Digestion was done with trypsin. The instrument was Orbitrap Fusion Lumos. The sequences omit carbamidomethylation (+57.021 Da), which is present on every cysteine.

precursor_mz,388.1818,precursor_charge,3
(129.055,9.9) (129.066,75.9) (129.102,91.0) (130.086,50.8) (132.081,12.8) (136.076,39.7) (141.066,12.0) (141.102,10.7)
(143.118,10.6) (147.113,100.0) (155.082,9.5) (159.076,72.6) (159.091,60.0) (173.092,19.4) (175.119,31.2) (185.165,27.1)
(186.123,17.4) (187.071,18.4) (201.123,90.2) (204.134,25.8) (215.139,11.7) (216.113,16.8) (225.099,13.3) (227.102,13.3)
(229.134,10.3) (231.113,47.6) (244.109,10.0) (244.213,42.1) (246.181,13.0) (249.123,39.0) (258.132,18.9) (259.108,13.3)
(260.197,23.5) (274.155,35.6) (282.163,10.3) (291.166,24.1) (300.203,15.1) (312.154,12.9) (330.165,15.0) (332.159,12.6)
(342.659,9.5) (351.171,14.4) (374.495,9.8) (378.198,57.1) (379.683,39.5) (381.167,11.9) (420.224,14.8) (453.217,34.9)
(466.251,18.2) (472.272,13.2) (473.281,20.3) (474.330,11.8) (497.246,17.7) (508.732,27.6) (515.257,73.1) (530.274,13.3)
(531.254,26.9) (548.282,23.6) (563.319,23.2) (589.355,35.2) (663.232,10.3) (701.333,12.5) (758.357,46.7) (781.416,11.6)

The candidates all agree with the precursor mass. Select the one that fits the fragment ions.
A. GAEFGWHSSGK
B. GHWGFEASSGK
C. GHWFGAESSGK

A
b and y ion matches: 12 for A, 5 for B and 5 for C.

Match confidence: firm
Marked peaks:
b2 129.07
y1-H2O 129.10
y1-NH3 130.09
y1 147.11
immonium W 159.09
y2-H2O 186.12
y2 204.13
int(GW-CO) 216.11
int(HS) 225.10
int(GW) 244.11
y5-H2O^2 249.12
y5^2 258.13
y3 291.17
y6-NH3^2 342.66
y6^2 351.17
y4 378.20
y7^2 379.68
int(GWH) 381.17
y8^2 453.22
y5-H2O 497.25
y9-H2O^2 508.73
y5 515.26
y6 701.33
y7 758.36